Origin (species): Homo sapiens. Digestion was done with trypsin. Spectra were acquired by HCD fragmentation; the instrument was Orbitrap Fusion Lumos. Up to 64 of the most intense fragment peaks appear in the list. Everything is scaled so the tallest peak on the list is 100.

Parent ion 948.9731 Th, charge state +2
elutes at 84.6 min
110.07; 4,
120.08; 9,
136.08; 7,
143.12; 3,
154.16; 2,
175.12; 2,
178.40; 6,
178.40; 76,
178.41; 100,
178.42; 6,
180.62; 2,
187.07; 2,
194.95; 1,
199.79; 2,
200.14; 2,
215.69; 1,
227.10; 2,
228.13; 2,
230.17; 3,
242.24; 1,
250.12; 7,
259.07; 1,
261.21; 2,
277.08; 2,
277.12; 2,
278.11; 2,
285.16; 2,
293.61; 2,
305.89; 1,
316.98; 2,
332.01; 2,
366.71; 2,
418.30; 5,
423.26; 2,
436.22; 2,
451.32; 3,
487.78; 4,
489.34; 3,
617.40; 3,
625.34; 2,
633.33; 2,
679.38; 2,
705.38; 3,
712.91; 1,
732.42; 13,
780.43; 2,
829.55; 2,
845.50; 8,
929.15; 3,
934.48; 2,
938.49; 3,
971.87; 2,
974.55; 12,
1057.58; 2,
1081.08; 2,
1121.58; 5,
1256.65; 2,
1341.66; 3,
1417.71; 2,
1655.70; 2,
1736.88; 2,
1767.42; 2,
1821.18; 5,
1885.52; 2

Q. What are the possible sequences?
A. [TMTpro]-IAQDLEM[Oxidation]YGINYF (prob. 99%)

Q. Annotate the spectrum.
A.
* 418.30 = b1
* 489.34 = b2
* 617.40 = b3
* 732.42 = b4
* 845.50 = b5
* 974.55 = b6
* 1121.58 = b7
* 1341.66 = b9
* 1057.58 = b7-64
* 120.08 = immonium F
* 136.08 = immonium Y

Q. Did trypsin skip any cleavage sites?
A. Count: 0.

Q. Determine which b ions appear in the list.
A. b1, b2, b3, b4, b5, b6, b7 and b9.